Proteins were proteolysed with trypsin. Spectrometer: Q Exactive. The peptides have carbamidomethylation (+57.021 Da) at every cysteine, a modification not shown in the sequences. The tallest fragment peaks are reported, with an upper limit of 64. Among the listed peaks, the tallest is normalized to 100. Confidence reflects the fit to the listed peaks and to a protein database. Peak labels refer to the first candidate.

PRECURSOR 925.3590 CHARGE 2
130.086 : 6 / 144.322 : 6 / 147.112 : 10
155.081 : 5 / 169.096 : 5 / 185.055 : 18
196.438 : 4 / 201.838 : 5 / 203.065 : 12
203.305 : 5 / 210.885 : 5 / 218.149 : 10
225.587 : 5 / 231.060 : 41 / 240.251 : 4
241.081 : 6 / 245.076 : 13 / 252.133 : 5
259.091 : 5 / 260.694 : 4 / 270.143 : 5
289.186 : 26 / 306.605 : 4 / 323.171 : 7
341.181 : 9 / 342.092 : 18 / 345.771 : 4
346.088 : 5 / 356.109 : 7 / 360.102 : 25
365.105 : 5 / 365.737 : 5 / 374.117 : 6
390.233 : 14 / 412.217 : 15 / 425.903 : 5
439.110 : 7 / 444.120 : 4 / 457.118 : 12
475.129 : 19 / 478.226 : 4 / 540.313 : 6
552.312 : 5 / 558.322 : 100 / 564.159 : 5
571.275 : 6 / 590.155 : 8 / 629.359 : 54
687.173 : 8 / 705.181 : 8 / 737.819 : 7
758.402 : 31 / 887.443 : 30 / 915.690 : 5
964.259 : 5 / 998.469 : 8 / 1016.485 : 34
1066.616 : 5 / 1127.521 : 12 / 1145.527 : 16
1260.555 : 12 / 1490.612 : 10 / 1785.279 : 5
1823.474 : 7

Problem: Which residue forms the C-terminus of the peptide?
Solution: Lysine, written K.

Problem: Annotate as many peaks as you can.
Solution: 130.086 y1-NH3, 147.112 y1, 169.096 AP internal, 203.065 a2, 218.149 y2, 231.060 b2, 241.081 EE-H2O internal, 245.076 DE internal, 252.133 PAT-H2O internal, 259.091 EE internal, 270.143 PAT internal, 289.186 y3, 341.181 APAT internal, 342.092 b3-H2O, 346.088 DDD internal, 356.109 DEE-H2O internal, 360.102 b3, 374.117 DEE internal, 390.233 y4, 412.217 PATAA internal, 457.118 b4-H2O, 475.129 b4, 540.313 y6-H2O, 558.322 y6, 590.155 b5, 629.359 y7, 687.173 b6-H2O, 705.181 b6, 758.402 y8, 887.443 y9, 998.469 y10-H2O, 1016.485 y10, 1127.521 y11-H2O, 1145.527 y11, 1260.555 y12, 1490.612 y14

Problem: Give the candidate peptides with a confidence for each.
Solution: {"DDEDDDEEEEAPATAAK": "99%"}

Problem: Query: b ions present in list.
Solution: b2, b3, b4, b5 and b6.

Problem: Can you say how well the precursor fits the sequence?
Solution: The error is +0.7 ppm relative to the theoretical m/z of 925.3583.

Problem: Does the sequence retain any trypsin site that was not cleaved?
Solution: Zero missed sites.

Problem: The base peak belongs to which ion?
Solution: The m/z 558.322 peak is y6, meaning the last 6 residues (PATAAK), charge 1+.